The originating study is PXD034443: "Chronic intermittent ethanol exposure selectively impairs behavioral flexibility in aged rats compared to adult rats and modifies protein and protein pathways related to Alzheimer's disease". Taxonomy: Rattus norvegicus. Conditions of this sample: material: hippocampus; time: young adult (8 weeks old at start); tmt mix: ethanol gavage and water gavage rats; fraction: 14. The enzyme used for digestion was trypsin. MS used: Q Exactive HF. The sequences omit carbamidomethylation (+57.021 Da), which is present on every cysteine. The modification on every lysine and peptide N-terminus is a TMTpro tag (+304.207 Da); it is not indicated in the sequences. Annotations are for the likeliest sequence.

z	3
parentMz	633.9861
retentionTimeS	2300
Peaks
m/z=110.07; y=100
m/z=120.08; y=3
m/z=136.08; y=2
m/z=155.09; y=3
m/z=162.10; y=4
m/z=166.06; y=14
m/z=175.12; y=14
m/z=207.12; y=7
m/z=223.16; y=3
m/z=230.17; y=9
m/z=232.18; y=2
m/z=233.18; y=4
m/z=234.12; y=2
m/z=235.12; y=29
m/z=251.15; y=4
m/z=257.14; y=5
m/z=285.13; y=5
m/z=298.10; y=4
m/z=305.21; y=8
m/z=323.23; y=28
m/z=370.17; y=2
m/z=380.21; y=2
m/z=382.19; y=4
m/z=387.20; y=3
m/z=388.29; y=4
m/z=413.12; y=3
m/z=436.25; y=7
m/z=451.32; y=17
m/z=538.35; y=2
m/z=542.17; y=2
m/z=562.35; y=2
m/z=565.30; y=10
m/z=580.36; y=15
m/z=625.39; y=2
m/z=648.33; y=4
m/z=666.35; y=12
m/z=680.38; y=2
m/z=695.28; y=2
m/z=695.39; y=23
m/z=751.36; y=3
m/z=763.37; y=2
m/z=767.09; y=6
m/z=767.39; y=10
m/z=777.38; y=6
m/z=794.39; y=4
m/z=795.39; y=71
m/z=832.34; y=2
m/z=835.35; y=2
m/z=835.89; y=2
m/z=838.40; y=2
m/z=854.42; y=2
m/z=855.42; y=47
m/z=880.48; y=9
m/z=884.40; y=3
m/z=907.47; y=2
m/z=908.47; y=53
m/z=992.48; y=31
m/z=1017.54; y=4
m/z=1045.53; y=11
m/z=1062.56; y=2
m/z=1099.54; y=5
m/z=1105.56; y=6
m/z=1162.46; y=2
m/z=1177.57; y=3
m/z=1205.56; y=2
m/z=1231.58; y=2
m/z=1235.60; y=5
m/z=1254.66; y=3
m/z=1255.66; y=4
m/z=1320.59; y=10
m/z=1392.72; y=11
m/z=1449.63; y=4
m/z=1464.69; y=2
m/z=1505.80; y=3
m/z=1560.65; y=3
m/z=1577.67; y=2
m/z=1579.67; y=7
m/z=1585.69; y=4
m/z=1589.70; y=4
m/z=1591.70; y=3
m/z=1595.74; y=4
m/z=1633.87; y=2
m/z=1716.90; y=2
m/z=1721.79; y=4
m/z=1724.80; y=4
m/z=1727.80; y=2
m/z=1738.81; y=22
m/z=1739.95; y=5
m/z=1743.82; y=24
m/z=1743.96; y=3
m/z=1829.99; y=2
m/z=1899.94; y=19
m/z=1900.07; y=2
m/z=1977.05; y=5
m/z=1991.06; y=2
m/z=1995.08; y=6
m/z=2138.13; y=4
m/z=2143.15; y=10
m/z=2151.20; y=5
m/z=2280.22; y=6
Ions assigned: 110.07 -> H immonium, 223.16 -> internal LH-CO, 251.15 -> internal LH, 298.10 -> internal HC, 305.21 -> tag ion, 413.12 -> internal HCD, 436.25 -> b1, 451.32 -> y1, 542.17 -> internal HCDE, 562.35 -> y2-H2O, 565.30 -> b2, 580.36 -> y2, 648.33 -> b3-H2O, 666.35 -> b3, 695.39 -> y3, 777.38 -> b4-H2O, 795.39 -> b4, 855.42 -> y4, 880.48 -> a5, 908.47 -> b5, 992.48 -> y5, 1017.54 -> a6, 1045.53 -> b6, 1105.56 -> y6, 1177.57 -> a7, 1205.56 -> b7, 1320.59 -> b8, 1449.63 -> b9, 1464.69 -> y9, 1899.94 -> prec
Candidates:
1) METELHCDEK	high, 99%
Calculated mass: 1898.9363 Da; Precursor error: +0.1 ppm; Share of listed intensity explained: 57%; Bond coverage: 9 of 9; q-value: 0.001; Organism: Rattus norvegicus; Neutral mass: 1898.936 Da